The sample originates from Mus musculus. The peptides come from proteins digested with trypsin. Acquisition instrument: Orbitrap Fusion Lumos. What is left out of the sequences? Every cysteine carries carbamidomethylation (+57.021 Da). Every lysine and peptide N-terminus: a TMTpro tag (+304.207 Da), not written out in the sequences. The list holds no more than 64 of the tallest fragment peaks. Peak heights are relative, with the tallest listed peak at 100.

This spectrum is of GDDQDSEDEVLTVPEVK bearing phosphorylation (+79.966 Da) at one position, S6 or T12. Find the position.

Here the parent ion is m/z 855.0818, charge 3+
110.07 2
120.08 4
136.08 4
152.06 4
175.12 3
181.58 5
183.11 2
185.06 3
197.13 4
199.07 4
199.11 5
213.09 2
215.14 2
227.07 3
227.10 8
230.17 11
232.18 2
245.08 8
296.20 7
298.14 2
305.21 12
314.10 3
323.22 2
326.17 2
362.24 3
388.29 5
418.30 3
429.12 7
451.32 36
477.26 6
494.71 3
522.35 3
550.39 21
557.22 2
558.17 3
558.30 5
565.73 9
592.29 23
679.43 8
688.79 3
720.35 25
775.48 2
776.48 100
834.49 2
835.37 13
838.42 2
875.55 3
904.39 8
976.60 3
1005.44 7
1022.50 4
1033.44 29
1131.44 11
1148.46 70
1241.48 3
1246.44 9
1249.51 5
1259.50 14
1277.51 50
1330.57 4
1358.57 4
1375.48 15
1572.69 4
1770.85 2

y6 at 976.60, b8 at 1246.44 and b9 at 1375.48 can be matched with the modification on S6, but not with it on T12. Result: site S6, GDDQDS(+79.97)EDEVLTVPEVK.

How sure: very high, 99%
Fragment matches:
451.32  y1
550.39  y2
679.43  y3
776.48  y4
875.55  y5
976.60  y6
362.24  b1
477.26  b2
592.29  b3
720.35  b4
835.37  b5
1246.44  b8
1375.48  b9
904.39  b6-98
1033.44  b7-98
1148.46  b8-98
1277.51  b9-98
197.13  internal VP
199.11  internal PE-28
215.14  internal LT
227.07  internal ED-18
227.10  internal PE
245.08  internal ED
326.17  internal VPE
305.21  cleaved tag